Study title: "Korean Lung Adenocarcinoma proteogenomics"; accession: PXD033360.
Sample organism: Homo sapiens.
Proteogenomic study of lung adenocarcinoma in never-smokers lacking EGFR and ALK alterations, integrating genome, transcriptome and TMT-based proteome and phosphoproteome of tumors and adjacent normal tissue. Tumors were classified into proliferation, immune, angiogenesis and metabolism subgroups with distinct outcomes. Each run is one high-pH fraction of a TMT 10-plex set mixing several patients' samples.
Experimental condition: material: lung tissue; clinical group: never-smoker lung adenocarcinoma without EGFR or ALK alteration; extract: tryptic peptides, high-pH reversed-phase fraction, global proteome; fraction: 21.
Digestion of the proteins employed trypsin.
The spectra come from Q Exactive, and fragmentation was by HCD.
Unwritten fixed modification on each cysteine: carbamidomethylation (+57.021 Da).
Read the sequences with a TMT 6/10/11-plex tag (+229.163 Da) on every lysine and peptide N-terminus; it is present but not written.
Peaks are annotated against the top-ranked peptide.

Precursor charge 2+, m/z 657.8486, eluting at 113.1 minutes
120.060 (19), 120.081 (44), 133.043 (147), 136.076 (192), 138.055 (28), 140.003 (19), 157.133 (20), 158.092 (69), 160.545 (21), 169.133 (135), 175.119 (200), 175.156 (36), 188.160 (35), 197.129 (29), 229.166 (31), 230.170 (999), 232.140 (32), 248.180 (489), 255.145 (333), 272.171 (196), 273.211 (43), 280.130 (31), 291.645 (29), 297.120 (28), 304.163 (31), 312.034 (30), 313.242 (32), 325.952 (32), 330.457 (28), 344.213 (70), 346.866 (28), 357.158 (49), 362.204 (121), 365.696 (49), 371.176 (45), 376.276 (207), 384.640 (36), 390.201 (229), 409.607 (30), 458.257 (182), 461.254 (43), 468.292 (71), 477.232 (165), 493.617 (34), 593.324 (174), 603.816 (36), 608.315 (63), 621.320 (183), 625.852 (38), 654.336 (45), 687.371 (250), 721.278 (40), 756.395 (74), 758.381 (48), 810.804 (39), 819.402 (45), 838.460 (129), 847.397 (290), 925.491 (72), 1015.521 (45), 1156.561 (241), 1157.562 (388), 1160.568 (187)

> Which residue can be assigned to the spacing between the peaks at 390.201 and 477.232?
The gap equals 87.031 and corresponds to serine (S), which has a residue mass of 87.032.

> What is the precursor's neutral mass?
In daltons, 1313.683, from (m/z − 1.00728) × 2.

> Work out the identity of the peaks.
175.119 -> y1, 272.171 -> y2, 468.292 -> y4, 838.460 -> y7, 925.491 -> y8, 390.201 -> b1, 477.232 -> b2, 687.371 -> b4, 847.397 -> b5, 158.092 -> y1-NH3, 255.145 -> y2-NH3, 362.204 -> a1, 819.402 -> a5, 357.158 -> internal-CPV, 371.176 -> internal-PLC, 133.043 -> imm. C(cam), 230.170 -> whole tag

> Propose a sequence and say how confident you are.
CSPLCPVPR
Match probability: 0.99

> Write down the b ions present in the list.
b1, b2, b4 and b5.

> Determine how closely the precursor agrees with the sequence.
Error in ppm: +3.0 (calculated m/z 657.8466).

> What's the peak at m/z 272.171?
The peak at m/z 272.171 is the ion y2, which here means the last 2 residues (PR), charge 1+.